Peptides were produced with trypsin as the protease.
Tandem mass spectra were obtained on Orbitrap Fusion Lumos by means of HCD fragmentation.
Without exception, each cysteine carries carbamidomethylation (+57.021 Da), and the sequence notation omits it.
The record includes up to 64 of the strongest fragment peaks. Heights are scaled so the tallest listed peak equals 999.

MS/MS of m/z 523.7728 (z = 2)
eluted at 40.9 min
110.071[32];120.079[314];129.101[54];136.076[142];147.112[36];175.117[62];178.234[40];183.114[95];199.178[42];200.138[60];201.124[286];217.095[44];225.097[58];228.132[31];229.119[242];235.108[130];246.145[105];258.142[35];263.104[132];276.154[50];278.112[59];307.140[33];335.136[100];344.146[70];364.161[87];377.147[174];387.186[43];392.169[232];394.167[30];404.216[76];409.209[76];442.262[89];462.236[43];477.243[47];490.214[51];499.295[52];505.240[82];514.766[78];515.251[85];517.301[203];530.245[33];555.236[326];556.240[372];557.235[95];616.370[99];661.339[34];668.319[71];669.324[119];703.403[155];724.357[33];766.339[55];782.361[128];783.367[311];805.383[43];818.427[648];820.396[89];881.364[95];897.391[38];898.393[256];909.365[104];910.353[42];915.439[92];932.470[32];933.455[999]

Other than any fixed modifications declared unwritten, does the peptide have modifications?
No, there is none to report.

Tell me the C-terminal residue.
Lysine [K].

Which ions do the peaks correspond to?
147.11 (y1) | 276.15 (y2) | 404.22 (y3) | 517.30 (y4) | 616.37 (y5) | 703.40 (y6) | 818.43 (y7) | 933.46 (y8) | 229.12 (b2) | 344.15 (b3) | 530.25 (b5) | 129.10 (y1-18) | 258.14 (y2-18) | 387.19 (y3-17) | 499.30 (y4-18) | 915.44 (y8-18) | 201.12 (a2) | 514.77 (parent-18^2+) | 515.25 (parent-17^2+)

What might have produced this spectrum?
1) IDDSVLQEK: 99%

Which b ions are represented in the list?
b2, b3 and b5.

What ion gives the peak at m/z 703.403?
Assignment for m/z 703.403: y6, i.e. the last 6 residues (SVLQEK), charge 1+.